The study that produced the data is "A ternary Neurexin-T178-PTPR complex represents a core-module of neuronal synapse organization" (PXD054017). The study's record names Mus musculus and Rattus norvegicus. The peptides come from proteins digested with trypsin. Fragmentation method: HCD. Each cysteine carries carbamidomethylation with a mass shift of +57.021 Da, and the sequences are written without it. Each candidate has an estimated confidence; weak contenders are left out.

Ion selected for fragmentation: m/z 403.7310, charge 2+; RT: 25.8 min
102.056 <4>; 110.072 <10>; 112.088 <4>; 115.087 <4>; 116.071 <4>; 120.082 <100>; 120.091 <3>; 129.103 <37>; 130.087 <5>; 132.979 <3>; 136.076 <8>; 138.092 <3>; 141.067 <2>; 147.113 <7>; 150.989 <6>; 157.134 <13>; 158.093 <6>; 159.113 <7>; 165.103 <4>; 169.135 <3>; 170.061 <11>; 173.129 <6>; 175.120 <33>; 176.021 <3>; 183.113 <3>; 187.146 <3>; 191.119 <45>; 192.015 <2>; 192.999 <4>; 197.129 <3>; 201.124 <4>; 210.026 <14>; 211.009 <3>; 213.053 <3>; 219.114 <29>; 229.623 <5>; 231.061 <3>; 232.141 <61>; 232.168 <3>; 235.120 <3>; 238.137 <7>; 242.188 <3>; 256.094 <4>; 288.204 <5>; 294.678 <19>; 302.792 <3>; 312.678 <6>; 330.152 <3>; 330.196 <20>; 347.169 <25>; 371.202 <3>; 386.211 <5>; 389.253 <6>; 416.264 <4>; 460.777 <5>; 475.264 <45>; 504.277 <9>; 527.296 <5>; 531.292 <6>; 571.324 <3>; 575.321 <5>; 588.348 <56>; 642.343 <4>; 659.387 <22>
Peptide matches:
1) FALKDGR (prob. 99%)
Modifications: none | Molecular formula: C36H59N11O10 | Calculated mass: 805.4446 Da | Mass error: +3.5 ppm | Share of listed intensity explained: 65% | Backbone bonds with an ion: 6 of 6 | Precursor neutral mass: 805.447 Da | Stretches of unproven order: none
Peak assignments:
102.056 <4> n/a; 110.072 <10> n/a; 112.088 <4> imm(R-NH3); 115.087 <4> n/a; 116.071 <4> n/a; 120.082 <100> imm(F); 120.091 <3> n/a; 129.103 <37> n/a; 130.087 <5> n/a; 132.979 <3> n/a; 136.076 <8> n/a; 138.092 <3> n/a; 141.067 <2> n/a; 147.113 <7> n/a; 150.989 <6> n/a; 157.134 <13> n/a; 158.093 <6> y1-NH3; 159.113 <7> n/a; 165.103 <4> n/a; 169.135 <3> n/a; 170.061 <11> n/a; 173.129 <6> n/a; 175.120 <33> y1; 176.021 <3> n/a; 183.113 <3> n/a; 187.146 <3> n/a; 191.119 <45> a2; 192.015 <2> n/a; 192.999 <4> n/a; 197.129 <3> n/a; 201.124 <4> n/a; 210.026 <14> n/a; 211.009 <3> n/a; 213.053 <3> n/a; 219.114 <29> b2; 229.623 <5> y4-NH3^2; 231.061 <3> n/a; 232.141 <61> y2; 232.168 <3> n/a; 235.120 <3> n/a; 238.137 <7> y4^2; 242.188 <3> internal LK; 256.094 <4> n/a; 288.204 <5> n/a; 294.678 <19> y5^2; 302.792 <3> n/a; 312.678 <6> n/a; 330.152 <3> n/a; 330.196 <20> y6^2; 347.169 <25> y3; 371.202 <3> n/a; 386.211 <5> n/a; 389.253 <6> n/a; 416.264 <4> n/a; 460.777 <5> n/a; 475.264 <45> y4; 504.277 <9> n/a; 527.296 <5> n/a; 531.292 <6> n/a; 571.324 <3> y5-NH3; 575.321 <5> b5; 588.348 <56> y5; 642.343 <4> n/a; 659.387 <22> y6